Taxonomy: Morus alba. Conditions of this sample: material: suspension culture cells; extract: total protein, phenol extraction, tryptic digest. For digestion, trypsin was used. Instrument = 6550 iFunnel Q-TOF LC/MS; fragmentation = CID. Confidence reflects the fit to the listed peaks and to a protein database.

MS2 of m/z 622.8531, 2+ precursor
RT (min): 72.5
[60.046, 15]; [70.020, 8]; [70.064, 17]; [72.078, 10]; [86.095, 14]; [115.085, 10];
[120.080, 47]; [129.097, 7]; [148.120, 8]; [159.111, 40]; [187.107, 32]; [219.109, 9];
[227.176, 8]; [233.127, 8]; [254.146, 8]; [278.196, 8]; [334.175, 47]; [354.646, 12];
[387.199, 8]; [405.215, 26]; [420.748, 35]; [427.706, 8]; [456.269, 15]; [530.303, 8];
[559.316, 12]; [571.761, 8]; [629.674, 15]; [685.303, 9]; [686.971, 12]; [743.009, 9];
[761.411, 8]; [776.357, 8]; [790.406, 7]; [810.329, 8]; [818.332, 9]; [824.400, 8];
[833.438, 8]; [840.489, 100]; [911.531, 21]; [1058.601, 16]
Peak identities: {"y8+": 840.489, "b3+": 334.175, "imm(F)": 120.080, "a2+": 159.111, "y8++": 420.748, "b2+": 187.107, "b4+": 405.215, "y9+": 911.531, "imm(P)": 70.064, "y10+": 1058.601, "y9++": 456.269, "imm(L/I)": 86.095, "y5+": 559.316, "b4-H2O+": 387.199}
Peptide call: SVFAPALAEALR
Assignment confidence: 0.90
Modifications: none; Matched intensity: 65%; Cleavages seen: 4 of 11; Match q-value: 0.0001; Protein match: Calcium homeostasis endoplasmic reticulum protein (L484_019861, W9SK86); Protein positions: 294-305; Order not fixed by the main ion series: S1-V2, P5-L7, A8-R12